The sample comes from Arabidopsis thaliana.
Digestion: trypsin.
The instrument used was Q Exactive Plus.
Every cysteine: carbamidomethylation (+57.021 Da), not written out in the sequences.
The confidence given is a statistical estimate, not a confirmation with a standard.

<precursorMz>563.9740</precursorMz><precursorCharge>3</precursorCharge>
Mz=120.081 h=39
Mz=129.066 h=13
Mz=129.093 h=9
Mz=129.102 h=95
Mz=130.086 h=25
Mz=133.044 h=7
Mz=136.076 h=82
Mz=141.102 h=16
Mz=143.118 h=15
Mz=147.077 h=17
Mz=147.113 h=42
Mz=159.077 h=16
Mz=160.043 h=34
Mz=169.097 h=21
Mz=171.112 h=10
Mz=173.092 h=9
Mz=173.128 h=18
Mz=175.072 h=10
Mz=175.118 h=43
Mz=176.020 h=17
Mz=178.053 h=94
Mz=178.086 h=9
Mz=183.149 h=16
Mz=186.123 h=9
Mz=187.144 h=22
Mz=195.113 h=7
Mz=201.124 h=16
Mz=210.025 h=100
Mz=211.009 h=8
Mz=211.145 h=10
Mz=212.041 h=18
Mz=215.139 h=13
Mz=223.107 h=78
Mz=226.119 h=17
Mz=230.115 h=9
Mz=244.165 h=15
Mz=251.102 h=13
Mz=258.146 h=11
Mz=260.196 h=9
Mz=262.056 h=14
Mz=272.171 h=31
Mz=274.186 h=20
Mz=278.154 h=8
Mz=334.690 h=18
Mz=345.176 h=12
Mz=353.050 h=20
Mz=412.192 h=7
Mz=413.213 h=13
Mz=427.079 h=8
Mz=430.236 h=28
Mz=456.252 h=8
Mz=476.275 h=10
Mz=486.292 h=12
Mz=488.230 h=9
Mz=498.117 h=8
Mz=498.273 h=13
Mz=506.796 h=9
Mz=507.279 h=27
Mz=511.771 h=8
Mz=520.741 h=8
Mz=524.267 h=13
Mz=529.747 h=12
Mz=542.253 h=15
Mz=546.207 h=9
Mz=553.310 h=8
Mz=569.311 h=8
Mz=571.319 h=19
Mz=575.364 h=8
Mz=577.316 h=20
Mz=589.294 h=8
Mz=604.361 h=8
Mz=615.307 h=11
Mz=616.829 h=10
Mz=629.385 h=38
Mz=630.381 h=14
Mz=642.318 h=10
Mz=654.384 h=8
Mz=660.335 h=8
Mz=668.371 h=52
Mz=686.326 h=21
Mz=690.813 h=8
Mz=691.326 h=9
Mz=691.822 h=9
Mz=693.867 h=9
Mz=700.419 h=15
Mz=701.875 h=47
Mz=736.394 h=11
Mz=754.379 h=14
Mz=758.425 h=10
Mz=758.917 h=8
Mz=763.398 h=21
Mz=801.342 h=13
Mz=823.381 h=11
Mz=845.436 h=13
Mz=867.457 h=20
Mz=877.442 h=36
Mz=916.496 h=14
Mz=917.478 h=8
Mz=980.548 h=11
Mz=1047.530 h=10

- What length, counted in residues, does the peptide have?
  Number of residues: 16.

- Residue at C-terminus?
  It is arginine (R).

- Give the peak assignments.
  a2+: 147.08
b2+: 175.07
y1+: 175.12
y2+: 274.19
y6++: 334.69
b4+: 345.18
y4-H2O+: 456.25
b10++: 511.77
y9++: 524.27
y5-H2O+: 553.31
y5+: 571.32
y11++: 616.83
y6+: 668.37
y13++: 701.88
y14++: 758.43
b9-NH3+: 877.44
y9+: 1047.53

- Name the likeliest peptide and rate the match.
  SSLGLGKHNQPPAEVR
Match confidence: high, 99%